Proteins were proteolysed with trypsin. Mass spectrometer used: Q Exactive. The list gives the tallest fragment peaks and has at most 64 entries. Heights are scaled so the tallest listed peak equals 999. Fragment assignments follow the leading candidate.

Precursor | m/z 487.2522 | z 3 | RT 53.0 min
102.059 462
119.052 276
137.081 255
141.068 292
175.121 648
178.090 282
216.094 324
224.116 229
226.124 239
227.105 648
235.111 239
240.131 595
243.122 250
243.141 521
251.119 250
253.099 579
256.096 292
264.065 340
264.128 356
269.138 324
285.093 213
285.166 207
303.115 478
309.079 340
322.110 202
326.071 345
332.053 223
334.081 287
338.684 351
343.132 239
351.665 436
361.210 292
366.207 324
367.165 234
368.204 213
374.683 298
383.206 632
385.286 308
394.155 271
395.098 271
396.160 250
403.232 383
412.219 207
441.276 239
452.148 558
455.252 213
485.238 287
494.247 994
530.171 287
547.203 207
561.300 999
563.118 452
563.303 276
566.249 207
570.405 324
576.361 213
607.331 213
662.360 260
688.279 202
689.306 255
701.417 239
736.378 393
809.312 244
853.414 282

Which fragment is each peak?
561.300: y5 | 494.247: b4 | 175.121: y1 | 253.099: b2 | 102.059: imm E | 736.378: b6 | 403.232: y3 | 485.238: b8-NH3 2+ | 853.414: y7 | 607.331: b5

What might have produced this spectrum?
{"HDLQLEYSAVER": "99%"}

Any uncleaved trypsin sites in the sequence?
Zero missed sites.

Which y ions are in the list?
y1, y3, y5 and y7.

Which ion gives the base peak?
mz=561.300; ion=y5; description=the last 5 residues (SAVER), charge 1+